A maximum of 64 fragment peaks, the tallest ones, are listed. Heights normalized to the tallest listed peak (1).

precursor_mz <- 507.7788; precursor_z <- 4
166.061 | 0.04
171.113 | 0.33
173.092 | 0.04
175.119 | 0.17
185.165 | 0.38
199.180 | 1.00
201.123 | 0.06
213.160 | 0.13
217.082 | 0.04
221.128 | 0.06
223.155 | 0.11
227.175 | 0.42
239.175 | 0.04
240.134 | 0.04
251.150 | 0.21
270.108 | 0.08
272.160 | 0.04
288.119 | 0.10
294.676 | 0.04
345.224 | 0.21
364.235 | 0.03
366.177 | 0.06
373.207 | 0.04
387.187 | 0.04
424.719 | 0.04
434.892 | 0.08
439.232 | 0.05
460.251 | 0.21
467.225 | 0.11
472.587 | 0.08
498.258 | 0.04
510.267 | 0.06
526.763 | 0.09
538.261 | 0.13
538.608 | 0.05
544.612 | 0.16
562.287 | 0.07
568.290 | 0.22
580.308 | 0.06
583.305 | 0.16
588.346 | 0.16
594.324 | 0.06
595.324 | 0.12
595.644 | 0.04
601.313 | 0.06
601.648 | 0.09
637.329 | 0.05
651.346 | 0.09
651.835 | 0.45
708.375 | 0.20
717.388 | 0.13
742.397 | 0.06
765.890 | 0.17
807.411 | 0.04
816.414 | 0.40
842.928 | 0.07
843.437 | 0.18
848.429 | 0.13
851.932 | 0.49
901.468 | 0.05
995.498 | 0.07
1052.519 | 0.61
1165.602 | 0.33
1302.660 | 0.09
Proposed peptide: ILVATDIHLGFMEKDAVR (0.99)
Precursor error: -0.6 ppm | Intensity explained: 86% | Bonds covered: 15 of 17 | Species: Homo sapiens | Neutral mass: 2027.086 Da | Stretches of unproven order: A16-V17
Assigned peaks: 199.18 = a2, 1052.52 = y9, 851.93 = y15++, 651.84 = y11++, 227.18 = b2, 816.41 = y14++, 185.17 = int LV-CO, 1165.60 = y10, 171.11 = int VA, 568.29 = y15+++, 345.22 = y3, 460.25 = y4, 251.15 = int IH, 708.38 = y12++, 175.12 = y1, 765.89 = y13++, 583.31 = y10++, 588.35 = y5, 544.61 = y14+++, 213.16 = int LV, 717.39 = y6, 848.43 = y7, 467.23 = int TDIH, 223.16 = int IH-CO, 288.12 = int ATD, 526.76 = y9++, 601.65 = y16+++ 13C, 1302.66 = y11, 270.11 = int ATD-H2O, 472.59 = y12+++, 434.89 = y11+++, 842.93 = y15-H2O++, 995.50 = y8, 366.18 = int DIH, 601.31 = y16+++, 901.47 = y16++, 173.09 = int AT, 294.68 = y5++, 424.72 = y7++, 387.19 = int VATD, 272.16 = int VAT, 217.08 = int TD, 807.41 = y14-H2O++, 364.24 = int IHL

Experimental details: The sample under study is from Homo sapiens. Sample details: material: purified recombinant MRN complex with ATM and DNA; strain: Expi293F (expression host); treatment: BS3 crosslinking with 80 bp dsDNA, ATP and ATM; extract: in-gel trypsin digest. The protease here was trypsin. The experiment used Orbitrap Exploris 480 as its mass spectrometer. Note that fragments of known charge are reported as if singly charged.